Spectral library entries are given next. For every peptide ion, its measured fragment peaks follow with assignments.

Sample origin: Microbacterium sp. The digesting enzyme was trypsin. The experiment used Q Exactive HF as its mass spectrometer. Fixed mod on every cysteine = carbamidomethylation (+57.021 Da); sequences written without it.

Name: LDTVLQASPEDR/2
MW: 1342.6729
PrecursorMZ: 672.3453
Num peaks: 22
129.102 234
166.314 71
173.129 102
175.119 497 y1
183.113 81
201.124 241 a2
212.870 101
212.888 75
229.119 266 b2
242.149 89 int LQ
290.146 316 y2
298.139 101
312.155 457 b3-18
330.165 476 b3
383.232 95
411.221 219 b4-18
516.242 350 y4
603.275 433 y5
674.311 645 y6
802.367 528 y7
915.452 999 y8
1014.521 84 y9
Assignment confidence: near certain

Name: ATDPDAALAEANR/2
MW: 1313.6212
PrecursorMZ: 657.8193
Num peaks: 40
100.077 134
110.060 39
127.087 51
129.103 38
136.076 80
145.097 246 a2
155.082 628 b2-18
169.097 85
173.093 224 b2
175.119 219 y1
185.093 275 int DP-28
213.087 529 int DP
249.160 44
258.107 39 int DAA
270.109 430 b3-18
284.125 477 int PDA
288.119 116 b3
289.163 39 y2
309.158 39
327.167 56
328.114 230 int DPD
337.152 53
355.162 269 int PDAA
360.199 287 y3
399.152 208 int DPDA
440.251 92
468.249 97 int PDAAL
470.188 173
489.243 320 y4
514.265 101 y10^2
560.280 941 y5
571.238 108 b6
642.277 38 b7
673.365 836 y6
744.401 759 y7
815.438 619 y8
930.468 454 y9
1027.520 999 y10
1142.539 204 y11
1343.567 39
Assignment confidence: near certain

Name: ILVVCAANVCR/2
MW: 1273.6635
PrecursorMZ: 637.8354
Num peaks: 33
110.072 65
129.103 250
130.087 86
136.076 203
143.081 84 int AA
147.113 224
171.150 233
175.119 100 y1
185.165 186 int LV-28
199.181 692 a2
201.123 97
213.160 186 int LV
213.925 74
215.139 56
227.175 999 b2
229.118 89
243.135 101
256.166 66
258.146 75
260.108 54 int VC
326.244 289 b3
335.150 55 y2
434.218 50 y3
548.265 101 y4
619.305 101
689.417 59
690.337 270 y6
761.469 55
850.367 639 y7
890.507 78
949.434 577 y8
1019.547 75
1048.499 410 y9
Assignment confidence: very likely